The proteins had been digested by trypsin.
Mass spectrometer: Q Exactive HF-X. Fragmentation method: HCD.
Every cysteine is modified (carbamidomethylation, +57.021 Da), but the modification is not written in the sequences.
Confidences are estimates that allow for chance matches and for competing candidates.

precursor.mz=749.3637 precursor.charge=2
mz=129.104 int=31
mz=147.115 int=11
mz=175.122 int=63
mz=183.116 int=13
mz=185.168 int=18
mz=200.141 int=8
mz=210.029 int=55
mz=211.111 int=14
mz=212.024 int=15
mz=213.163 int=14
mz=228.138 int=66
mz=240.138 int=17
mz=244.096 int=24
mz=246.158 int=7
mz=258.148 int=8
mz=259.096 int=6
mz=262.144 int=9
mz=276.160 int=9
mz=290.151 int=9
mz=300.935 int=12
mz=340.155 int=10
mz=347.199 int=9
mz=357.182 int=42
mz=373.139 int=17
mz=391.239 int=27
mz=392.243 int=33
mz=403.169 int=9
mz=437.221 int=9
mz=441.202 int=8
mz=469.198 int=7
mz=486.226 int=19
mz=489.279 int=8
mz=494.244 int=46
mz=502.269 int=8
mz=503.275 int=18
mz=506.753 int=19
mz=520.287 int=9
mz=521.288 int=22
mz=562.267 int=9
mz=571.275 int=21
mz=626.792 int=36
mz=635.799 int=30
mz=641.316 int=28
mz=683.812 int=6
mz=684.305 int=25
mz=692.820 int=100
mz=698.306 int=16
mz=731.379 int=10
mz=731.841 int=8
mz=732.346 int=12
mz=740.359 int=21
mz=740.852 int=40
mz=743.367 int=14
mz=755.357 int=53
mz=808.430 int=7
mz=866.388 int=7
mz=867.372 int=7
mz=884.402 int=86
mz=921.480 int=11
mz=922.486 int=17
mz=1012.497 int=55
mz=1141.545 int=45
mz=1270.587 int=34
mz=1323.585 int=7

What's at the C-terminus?
R = arginine.

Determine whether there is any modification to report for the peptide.
Negative.

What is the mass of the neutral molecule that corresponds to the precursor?
1496.713 Da [(m/z − 1.00728) × 2].

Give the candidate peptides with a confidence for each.
INEEKENFGFDR
Assignment confidence: 0.99

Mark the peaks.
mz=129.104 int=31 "?"
mz=147.115 int=11 "?"
mz=175.122 int=63 "y1"
mz=183.116 int=13 "?"
mz=185.168 int=18 "?"
mz=200.141 int=8 "a2"
mz=210.029 int=55 "?"
mz=211.111 int=14 "b2-NH3"
mz=212.024 int=15 "?"
mz=213.163 int=14 "?"
mz=228.138 int=66 "b2"
mz=240.138 int=17 "internal EK-H2O"
mz=244.096 int=24 "internal NE"
mz=246.158 int=7 "?"
mz=258.148 int=8 "internal EK"
mz=259.096 int=6 "internal EE"
mz=262.144 int=9 "?"
mz=276.160 int=9 "?"
mz=290.151 int=9 "y2"
mz=300.935 int=12 "?"
mz=340.155 int=10 "b3-NH3"
mz=347.199 int=9 "?"
mz=357.182 int=42 "b3"
mz=373.139 int=17 "internal NEE"
mz=391.239 int=27 "?"
mz=392.243 int=33 "?"
mz=403.169 int=9 "?"
mz=437.221 int=9 "y3"
mz=441.202 int=8 "?"
mz=469.198 int=7 "b4-NH3"
mz=486.226 int=19 "b4"
mz=489.279 int=8 "?"
mz=494.244 int=46 "y4"
mz=502.269 int=8 "?"
mz=503.275 int=18 "?"
mz=506.753 int=19 "y8(2+)"
mz=520.287 int=9 "?"
mz=521.288 int=22 "?"
mz=562.267 int=9 "y9-H2O(2+)"
mz=571.275 int=21 "y9(2+)"
mz=626.792 int=36 "y10-H2O(2+)"
mz=635.799 int=30 "y10(2+)"
mz=641.316 int=28 "y5"
mz=683.812 int=6 "y11-H2O(2+)"
mz=684.305 int=25 "y11-NH3(2+)"
mz=692.820 int=100 "y11(2+)"
mz=698.306 int=16 "?"
mz=731.379 int=10 "?"
mz=731.841 int=8 "?"
mz=732.346 int=12 "?"
mz=740.359 int=21 "p-H2O(2+)"
mz=740.852 int=40 "p-NH3(2+)"
mz=743.367 int=14 "b6"
mz=755.357 int=53 "y6"
mz=808.430 int=7 "?"
mz=866.388 int=7 "y7-H2O"
mz=867.372 int=7 "y7-NH3"
mz=884.402 int=86 "y7"
mz=921.480 int=11 "?"
mz=922.486 int=17 "?"
mz=1012.497 int=55 "y8"
mz=1141.545 int=45 "y9"
mz=1270.587 int=34 "y10"
mz=1323.585 int=7 "?"

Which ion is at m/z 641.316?
The peak at m/z 641.316 is the ion y5, which here means the last 5 residues (FGFDR), charge 1+.

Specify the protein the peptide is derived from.
Putative pre-16S rRNA nuclease (rsmF, A0A1D2KAB7, Brochothrix thermosphacta), residues 33 to 44.

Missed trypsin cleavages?
The chain stayed uncut after K5, which makes 1.

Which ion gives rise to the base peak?
m/z 692.820 = y11(2+); the last 11 residues (NEEKENFGFDR), charge 2+.